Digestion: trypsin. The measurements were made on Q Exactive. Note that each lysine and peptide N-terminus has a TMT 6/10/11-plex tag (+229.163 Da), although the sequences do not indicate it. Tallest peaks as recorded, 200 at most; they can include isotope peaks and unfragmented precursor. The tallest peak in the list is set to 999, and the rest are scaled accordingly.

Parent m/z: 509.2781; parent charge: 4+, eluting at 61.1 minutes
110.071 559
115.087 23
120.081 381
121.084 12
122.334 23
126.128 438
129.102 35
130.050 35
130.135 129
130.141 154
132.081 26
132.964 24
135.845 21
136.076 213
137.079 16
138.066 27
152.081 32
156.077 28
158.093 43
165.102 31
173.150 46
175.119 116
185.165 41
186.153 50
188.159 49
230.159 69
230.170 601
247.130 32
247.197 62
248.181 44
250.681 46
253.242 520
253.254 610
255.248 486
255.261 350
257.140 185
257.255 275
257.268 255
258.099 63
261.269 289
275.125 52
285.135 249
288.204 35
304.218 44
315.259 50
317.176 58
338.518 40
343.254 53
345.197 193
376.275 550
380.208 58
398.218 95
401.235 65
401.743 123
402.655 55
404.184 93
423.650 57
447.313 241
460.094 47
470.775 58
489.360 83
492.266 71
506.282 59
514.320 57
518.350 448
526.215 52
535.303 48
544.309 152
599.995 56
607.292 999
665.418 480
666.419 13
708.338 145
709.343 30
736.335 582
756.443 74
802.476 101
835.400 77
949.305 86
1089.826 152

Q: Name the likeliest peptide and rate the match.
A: DFDEVLFHHFAAK (confidence 0.99)

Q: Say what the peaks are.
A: 376.275 -> y1 +K, 447.313 -> y2 +A, 518.350 -> y3 +A, 665.418 -> y4 +F, 802.476 -> y5 +H, 401.743 -> y5++, 345.197 -> b1 +D, 492.266 -> b2 +F, 607.292 -> b3 +D, 736.335 -> b4 +E, 835.400 -> b5 +V, 708.338 -> a4, 247.130 -> internal HH-CO, 257.140 -> internal FH-CO, 275.125 -> internal HH, 285.135 -> internal FH, 398.218 -> internal LFH, 110.071 -> H immonium, 120.081 -> F immonium, 230.170 -> whole tag, 126.128 -> reporter ion, 130.135 -> reporter ion, 130.141 -> reporter ion, 121.084 -> F immonium M+1, 666.419 -> y4 M+1, 709.343 -> a4 M+1

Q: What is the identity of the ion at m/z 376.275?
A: m/z 376.275 is identified as y1, representing the last residue (K), charge 1+.

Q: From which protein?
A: Ig-like domain-containing protein (KIW84_077127, A0A9D4VYB9, Pisum sativum), residues 233 to 245.

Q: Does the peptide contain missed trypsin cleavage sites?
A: Zero.

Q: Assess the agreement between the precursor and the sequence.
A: The computed m/z is 509.2767; the error is therefore +2.8 ppm.